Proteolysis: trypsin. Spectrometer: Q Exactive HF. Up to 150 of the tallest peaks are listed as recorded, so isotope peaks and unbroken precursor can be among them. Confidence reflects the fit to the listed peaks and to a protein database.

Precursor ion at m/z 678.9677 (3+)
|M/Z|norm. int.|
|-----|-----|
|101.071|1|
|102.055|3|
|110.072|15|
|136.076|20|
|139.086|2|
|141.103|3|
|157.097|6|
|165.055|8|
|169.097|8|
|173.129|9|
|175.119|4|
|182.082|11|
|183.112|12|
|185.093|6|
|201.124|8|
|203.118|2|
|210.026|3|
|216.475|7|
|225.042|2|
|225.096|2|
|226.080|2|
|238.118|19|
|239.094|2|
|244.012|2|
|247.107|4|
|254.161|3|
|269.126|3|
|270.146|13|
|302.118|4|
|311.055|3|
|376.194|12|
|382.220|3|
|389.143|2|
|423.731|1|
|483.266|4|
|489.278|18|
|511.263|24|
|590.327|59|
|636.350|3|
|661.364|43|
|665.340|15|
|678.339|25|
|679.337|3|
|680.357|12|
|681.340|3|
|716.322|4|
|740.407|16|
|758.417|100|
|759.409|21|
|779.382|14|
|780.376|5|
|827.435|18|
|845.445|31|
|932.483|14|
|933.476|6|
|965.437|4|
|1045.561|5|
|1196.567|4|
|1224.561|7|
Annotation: 101.071 [Imm-Q], 102.055 [Imm-E], 110.072 [Imm-H], 136.076 [Imm-Y], 182.082 [y1+], 254.161 [b2+], 382.220 [b4+], 483.266 [a5+], 511.263 [b5+], 665.340 [b7+], 716.322 [b15-NH3++], 779.382 [b8+], 965.437 [b10+], 1196.567 [a13+], 1224.561 [b13+]
Best match: RPGAEPGNEGSTAHSYNQY
Confidence in the match: 90%
Other candidates: none
Modified residues: none | Formula: C85H123N27O32 | Precursor mass error: -0.7 ppm | Explained intensity: 20% | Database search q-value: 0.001 | Termini: one end was not made by the enzyme | Residues the ladder does not order: R1-P2, G3-A4, P6-G7, E9-G10, S11-A13, H14-Q18